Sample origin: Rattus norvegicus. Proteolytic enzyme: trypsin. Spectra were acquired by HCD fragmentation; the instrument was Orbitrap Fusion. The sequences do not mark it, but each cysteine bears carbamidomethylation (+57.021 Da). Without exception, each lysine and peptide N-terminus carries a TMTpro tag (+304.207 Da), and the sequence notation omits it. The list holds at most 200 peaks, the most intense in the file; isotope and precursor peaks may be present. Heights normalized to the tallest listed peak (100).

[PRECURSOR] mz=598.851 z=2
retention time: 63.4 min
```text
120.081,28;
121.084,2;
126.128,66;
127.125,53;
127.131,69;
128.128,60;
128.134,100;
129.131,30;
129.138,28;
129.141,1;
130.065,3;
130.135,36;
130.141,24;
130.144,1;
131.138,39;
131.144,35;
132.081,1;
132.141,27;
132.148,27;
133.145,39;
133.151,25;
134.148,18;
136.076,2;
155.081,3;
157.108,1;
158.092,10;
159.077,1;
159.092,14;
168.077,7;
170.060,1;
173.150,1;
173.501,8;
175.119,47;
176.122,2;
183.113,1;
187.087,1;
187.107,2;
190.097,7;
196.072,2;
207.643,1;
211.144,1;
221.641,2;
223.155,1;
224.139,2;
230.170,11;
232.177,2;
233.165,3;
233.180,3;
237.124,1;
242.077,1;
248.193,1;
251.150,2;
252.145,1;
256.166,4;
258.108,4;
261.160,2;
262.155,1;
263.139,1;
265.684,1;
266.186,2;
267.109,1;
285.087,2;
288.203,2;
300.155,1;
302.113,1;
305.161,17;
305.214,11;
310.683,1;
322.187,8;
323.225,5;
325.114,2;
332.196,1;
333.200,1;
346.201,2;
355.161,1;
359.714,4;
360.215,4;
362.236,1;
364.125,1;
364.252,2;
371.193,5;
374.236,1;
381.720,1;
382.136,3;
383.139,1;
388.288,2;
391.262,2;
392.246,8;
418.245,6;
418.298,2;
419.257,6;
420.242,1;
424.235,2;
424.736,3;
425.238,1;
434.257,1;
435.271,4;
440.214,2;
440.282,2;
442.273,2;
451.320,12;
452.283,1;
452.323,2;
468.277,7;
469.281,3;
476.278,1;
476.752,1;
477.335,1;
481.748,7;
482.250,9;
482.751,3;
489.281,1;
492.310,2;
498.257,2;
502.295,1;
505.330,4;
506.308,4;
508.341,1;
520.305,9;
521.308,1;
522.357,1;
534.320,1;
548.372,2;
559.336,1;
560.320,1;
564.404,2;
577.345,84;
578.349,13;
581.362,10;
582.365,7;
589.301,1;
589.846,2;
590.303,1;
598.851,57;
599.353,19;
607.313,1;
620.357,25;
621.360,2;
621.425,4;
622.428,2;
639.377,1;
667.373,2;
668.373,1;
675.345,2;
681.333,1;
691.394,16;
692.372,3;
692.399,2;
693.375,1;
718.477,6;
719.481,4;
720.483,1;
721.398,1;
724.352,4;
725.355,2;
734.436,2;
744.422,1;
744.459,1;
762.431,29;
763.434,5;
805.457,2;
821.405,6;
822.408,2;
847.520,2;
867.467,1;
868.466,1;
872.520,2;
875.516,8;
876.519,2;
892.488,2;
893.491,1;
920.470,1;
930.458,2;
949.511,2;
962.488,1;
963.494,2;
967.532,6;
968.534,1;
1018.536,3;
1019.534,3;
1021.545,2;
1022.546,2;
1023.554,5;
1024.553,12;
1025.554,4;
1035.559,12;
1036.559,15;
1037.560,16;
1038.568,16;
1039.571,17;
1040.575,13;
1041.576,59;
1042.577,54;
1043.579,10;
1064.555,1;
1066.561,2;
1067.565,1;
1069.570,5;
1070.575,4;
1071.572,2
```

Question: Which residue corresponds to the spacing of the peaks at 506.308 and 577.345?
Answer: The spacing comes out at 71.037. That corresponds to alanine (A), residue mass 71.037.

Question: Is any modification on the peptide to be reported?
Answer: No reportable modification.

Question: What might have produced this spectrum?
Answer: {"SIDAALFR": "99%"}

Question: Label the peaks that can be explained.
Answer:
  120.081 imm F
  121.084 imm F isotope
  126.128 reporter ion
  127.125 reporter ion
  127.131 reporter ion
  128.128 reporter ion
  128.134 reporter ion
  129.131 reporter ion
  129.138 reporter ion
  129.141 reporter ion
  130.135 reporter ion
  130.141 reporter ion
  130.144 reporter ion
  131.138 reporter ion
  131.144 reporter ion
  132.141 reporter ion
  132.148 reporter ion
  133.145 reporter ion
  133.151 reporter ion
  134.148 reporter ion
  157.108 y1-H2O
  158.092 y1-NH3
  175.119 y1
  176.122 y1 isotope
  233.165 internal LF-CO
  256.166 internal AAL
  258.108 internal DAA
  261.160 internal LF
  300.155 internal IDA
  305.161 y2-NH3
  305.214 tag ion
  322.187 y2
  332.196 internal ALF
  364.252 a1
  371.193 internal IDAA
  392.246 b1
  418.245 y3-NH3
  435.271 y3
  477.335 a2
  489.281 y4-NH3
  505.330 b2
  506.308 y4
  560.320 y5-NH3
  577.345 y5
  578.349 y5 isotope
  589.846 p-H2O^2+
  598.851 p^2+
  599.353 p^2+ isotope
  620.357 b3
  621.360 b3 isotope
  675.345 y6-NH3
  691.394 b4
  692.372 y6
  692.399 b4 isotope
  693.375 y6 isotope
  734.436 a5
  744.422 b5-H2O
  762.431 b5
  763.434 b5 isotope
  805.457 y7
  847.520 a6
  875.516 b6
  876.519 b6 isotope